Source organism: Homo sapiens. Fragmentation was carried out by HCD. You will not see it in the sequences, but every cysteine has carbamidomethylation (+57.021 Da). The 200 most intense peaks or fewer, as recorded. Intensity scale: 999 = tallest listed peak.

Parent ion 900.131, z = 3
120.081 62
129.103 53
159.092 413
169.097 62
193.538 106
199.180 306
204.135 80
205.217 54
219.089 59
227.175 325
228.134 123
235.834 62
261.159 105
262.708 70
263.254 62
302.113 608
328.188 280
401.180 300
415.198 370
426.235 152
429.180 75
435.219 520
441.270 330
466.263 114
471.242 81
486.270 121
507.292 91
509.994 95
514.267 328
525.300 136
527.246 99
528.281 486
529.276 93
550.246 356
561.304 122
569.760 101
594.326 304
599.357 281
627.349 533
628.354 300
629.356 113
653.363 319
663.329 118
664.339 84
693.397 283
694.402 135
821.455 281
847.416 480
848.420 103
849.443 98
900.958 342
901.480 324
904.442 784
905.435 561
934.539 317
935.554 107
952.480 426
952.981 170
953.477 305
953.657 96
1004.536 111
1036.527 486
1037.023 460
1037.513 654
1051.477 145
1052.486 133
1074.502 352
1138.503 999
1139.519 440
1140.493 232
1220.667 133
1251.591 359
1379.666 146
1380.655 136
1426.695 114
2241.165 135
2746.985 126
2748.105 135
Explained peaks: y(2) +GK 204.135, y(5) +GSS 435.219, y(6) +D 550.246, y(7) +L 663.329, y(9) +PS 847.416, y(10) +G 904.442, y(11) +M[+15.9949] 1051.477, y(12) +S 1138.503, y(12)(2+) 569.760, y(13) +I 1251.591, y(14) +Q 1379.666, y(20)(2+) 952.480, y(22)(2+) +PA 1036.527, b(2) +LL 227.175, b(4) +WD 528.281, b(5) +V 627.349, b(12) 1220.667, y(1)-H2O 129.103, y(9)-H2O(2+) 415.198, y(12)-CH4SO 1074.502, a(2) 199.180, a(5) 599.357, internal PA 169.097, internal VQ 228.134, internal WD 302.113, internal WDV 401.180, internal PSLGA 426.235, internal PAPSL 466.263, internal LWDV 514.267, internal PSLGAV 525.300, Imm-W 159.092, b(5) 13C 628.354, b(5) 13C2 629.356, y(9) 13C 848.420, y(20)(2+) 13C 952.981, y(20)(2+) 13C2 953.477, y(22)(2+) 13C 1037.023, y(11) 13C 1052.486
Interpretation: LLWDVPAPSLGAVQISM[+15.9949]GPSLDGSSGK (prob. 0.99)
Chemical formula: C119H192N30O39S
Calculated monoisotopic mass: 2697.3684 Da
Protein's organism: Homo sapiens
Precursor neutral mass: 2697.371 Da